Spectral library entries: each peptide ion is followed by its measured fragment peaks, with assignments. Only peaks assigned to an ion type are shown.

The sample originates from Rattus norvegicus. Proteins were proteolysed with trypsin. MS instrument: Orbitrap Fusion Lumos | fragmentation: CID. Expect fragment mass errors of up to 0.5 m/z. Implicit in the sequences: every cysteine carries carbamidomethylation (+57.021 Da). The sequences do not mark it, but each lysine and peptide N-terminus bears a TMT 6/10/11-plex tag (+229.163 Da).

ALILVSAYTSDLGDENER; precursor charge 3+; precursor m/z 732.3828
304.1/5 [y2]
418.2/14 [y3]
449.3/17 [b7²⁺]
527.3/17 [b3]
530.9/44 [b8²⁺]
547.2/11 [y4]
572.6/14 [b9-H2O²⁺]
581.5/80 [b9²⁺]
616.0/57 [b10-H2O²⁺]
625.1/15 [b10²⁺]
640.5/24 [b4]
644.2/6 [y5-H2O]
650.0/9 [y11²⁺]
662.3/34 [y5]
663.4/7 [y5 isotope]
673.4/26 [b11-H2O²⁺]
682.5/16 [b11²⁺]
701.2/10 [y6-H2O]
719.3/100 [y6]
726.4/8 [p-H2O³⁺]
767.7/29 [b13²⁺]
808.5/6 [b6-H2O]
832.3/26 [y7]
833.3/9 [y7 isotope]
880.7/10 [b15-H2O²⁺]
889.5/4 [b15²⁺]
897.6/27 [b7]
898.5/13 [b7 isotope]
947.4/20 [y8]
948.4/8 [y8 isotope]
1011.4/25 [b17²⁺]
1034.4/19 [y9]
1035.5/10 [y9 isotope]
1060.6/17 [b8]
1061.6/8 [b8 isotope]
1135.5/13 [y10]
1136.5/4 [y10 isotope]
1161.6/4 [b9]
1280.5/6 [y11-H2O]
1298.5/5 [y11]
1363.8/4 [b11]
Chance of being right: 99%

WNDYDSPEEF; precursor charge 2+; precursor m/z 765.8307
277.1/3 [y2-H2O]
503.2/4 [y4-H2O]
521.2/36 [y4]
522.0/3 [y4 isotope]
530.3/3 [b2]
608.2/10 [y5]
645.2/2 [b3]
723.2/4 [y6]
756.8/10 [p-H2O²⁺]
808.4/9 [b4]
923.4/25 [b5]
992.5/4 [b6-H2O]
1010.4/100 [b6]
1011.4/5 [b6 isotope]
1107.6/2 [b7]
1108.5/2 [b7 isotope]
1236.6/11 [b8]
1365.7/4 [b9]
Chance of being right: 99%

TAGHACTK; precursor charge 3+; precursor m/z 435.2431
298.7/85 [b4²⁺]
334.3/48 [b5²⁺]
354.7/11 [y4²⁺]
376.3/26 [y1]
377.3/5 [y1 isotope]
414.1/49 [b6²⁺]
423.1/20 [y5²⁺]
429.3/100 [p-H2O³⁺]
459.3/25 [b3 or y2-H2O]
477.2/54 [y2]
478.2/10 [y2 isotope]
596.3/34 [b4]
597.2/9 [b4 isotope]
637.3/43 [y3]
638.2/9 [y3 isotope]
667.4/5 [b5]
708.3/18 [y4]
709.3/4 [y4 isotope]
Chance of being right: 98%

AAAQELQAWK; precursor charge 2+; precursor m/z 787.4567
273.2/11 [a1]
301.2/31 [b1]
344.3/9 [a2]
372.3/35 [b2]
376.3/51 [y1]
443.3/26 [b3]
562.3/85 [y2]
571.3/34 [b4]
633.3/80 [y3]
672.3/13 [a5]
700.4/83 [b5]
701.2/6 [b5 isotope]
743.5/14 [y4-H2O]
744.4/15 [y4-NH3]
761.4/54 [y4]
762.5/9 [y4 isotope]
778.3/43 [p-H2O²⁺]
813.4/51 [b6]
874.5/67 [y5]
913.5/11 [a7]
941.5/65 [b7]
984.6/6 [a8]
985.6/8 [y6-H2O]
1003.6/54 [y6]
1012.6/100 [b8]
1013.6/9 [b8 isotope]
1113.6/6 [y7-H2O]
1114.7/16 [y7-NH3]
1131.6/33 [y7]
1170.6/8 [a9]
1198.7/43 [b9]
1202.7/52 [y8]
1273.7/58 [y9]
Chance of being right: 99%